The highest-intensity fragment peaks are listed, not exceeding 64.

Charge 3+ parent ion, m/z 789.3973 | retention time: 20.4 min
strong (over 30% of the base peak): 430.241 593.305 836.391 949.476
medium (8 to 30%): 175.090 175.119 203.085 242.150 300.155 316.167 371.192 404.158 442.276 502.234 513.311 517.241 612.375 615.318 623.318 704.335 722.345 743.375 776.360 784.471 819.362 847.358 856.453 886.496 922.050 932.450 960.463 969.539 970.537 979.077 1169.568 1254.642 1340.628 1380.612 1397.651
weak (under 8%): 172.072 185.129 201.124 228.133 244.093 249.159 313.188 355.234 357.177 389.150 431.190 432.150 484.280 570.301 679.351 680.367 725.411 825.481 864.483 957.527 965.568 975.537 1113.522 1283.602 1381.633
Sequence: MALDAIQLLGGNGYINEYPTGR
Posterior probability: 99%
Formula: C104H164N28O33S
Theoretical neutral mass: 2365.1736 Da
Error: -1.5 ppm
Share of listed intensity explained: 71%
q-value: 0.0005
Precursor neutral mass: 2365.170 Da
Order not shown by the fragments: M1-A2, D4-A5, P19-G21
Matched peaks: 172.072: int GN, 175.090: a2, 175.119: y1, 185.129: int AL, 203.085: b2, 228.133: int IN, 242.150: int IQ, 244.093: int NE, 300.155: int ALD, 313.188: int AIQ, 316.167: b3, 355.234: int IQL, 357.177: int INE, 371.192: int ALDA, 430.241: y4, 502.234: b5, 593.305: y5, 615.318: b6, 704.335: y6-H2O, 722.345: y6, 743.375: b7, 819.362: y7-NH3, 836.391: y7, 856.453: b8, 932.450: y8-NH3, 949.476: y8, 969.539: b9, 1169.568: y10, 1254.642: b13, 1283.602: y11, 1340.628: y12, 1380.612: y13-NH3, 1397.651: y13

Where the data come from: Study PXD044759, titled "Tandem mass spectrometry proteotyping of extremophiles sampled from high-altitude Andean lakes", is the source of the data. Sample conditions: organism: unclassified Chromatiaceae bacterium; strain: isolate SS13; material: cells. The protein sample was treated with trypsin for digestion. Instrument of acquisition: Q Exactive HF.